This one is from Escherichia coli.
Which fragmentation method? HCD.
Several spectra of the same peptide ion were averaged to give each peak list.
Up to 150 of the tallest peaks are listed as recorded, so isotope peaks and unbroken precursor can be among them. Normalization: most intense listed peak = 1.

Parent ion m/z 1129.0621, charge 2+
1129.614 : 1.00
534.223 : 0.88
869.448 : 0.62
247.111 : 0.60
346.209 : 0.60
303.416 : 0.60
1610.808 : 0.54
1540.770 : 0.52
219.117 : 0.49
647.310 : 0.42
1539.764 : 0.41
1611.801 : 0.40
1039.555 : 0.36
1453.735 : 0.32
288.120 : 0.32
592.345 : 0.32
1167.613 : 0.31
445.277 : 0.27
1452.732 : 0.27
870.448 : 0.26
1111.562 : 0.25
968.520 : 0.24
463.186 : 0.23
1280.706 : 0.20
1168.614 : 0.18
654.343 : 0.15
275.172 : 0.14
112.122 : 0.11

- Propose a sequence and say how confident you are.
  M(ox)VSEAIASGDIQAVNYFVAQK, probability 0.99

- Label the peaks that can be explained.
  219.117: a2; 247.111: b2; 275.172: y2; 288.120: SEA internal; 346.209: y3; 445.277: y4; 463.186: b4; 534.223: b5; 592.345: y5; 647.310: b6; 654.343: b7-CH4SO; 869.448: y7; 870.448: y7 M+1; 968.520: y8; 1039.555: y9; 1167.613: y10; 1168.614: y10 M+1; 1280.706: y11; 1452.732: y13; 1453.735: y13 M+1; 1539.764: y14; 1540.770: y14 M+1; 1610.808: y15; 1611.801: y15 M+1

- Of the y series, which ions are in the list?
  y2, y3, y4, y5, y7, y8, y9, y10, y11, y13, y14 and y15.